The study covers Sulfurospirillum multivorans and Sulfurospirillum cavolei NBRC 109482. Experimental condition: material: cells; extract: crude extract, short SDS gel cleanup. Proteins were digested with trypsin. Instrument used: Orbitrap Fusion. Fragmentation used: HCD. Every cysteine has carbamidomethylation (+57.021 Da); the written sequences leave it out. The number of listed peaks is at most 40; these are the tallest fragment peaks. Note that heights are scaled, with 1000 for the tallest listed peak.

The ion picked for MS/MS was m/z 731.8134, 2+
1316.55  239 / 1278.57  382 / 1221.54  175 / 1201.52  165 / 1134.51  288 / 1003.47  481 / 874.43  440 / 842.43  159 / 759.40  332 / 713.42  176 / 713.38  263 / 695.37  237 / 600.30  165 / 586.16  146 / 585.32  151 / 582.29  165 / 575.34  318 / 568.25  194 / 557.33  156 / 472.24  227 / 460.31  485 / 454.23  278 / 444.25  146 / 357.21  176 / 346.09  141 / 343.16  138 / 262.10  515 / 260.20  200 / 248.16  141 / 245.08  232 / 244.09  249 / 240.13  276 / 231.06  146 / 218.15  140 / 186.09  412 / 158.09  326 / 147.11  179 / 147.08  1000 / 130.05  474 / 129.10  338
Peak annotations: 130.05 is y1-NH3; 147.08 is y1; 231.06 is internal DD; 240.13 is b2-H2O; 244.09 is y2-H2O; 245.08 is y2-NH3; 262.10 is y2; 343.16 is internal VNE; 346.09 is internal DDD; 357.21 is b3; 454.23 is b4-NH3; 582.29 is b5-H2O; 600.30 is b5; 695.37 is b6-H2O; 713.38 is b6; 842.43 is b7; 1201.52 is b10; 1316.55 is b11
Matches:
1. EKVNEIEEDDDQ (0.99)
PTMs: none | Theoretical neutral mass: 1461.6107 Da | Precursor mass error: +1.0 ppm | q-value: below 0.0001 | Measured neutral mass: 1461.612 Da
Apparently also in the isolation window: NAGSMEDGANEGIAK, charge 2, m/z 732.33; its peaks: 147.11 is y1; 186.09 is b2; 218.15 is y2; 759.40 is y8; 874.43 is y9; 1003.47 is y10; 1134.51 is y11; 1221.54 is y12; 1278.57 is y13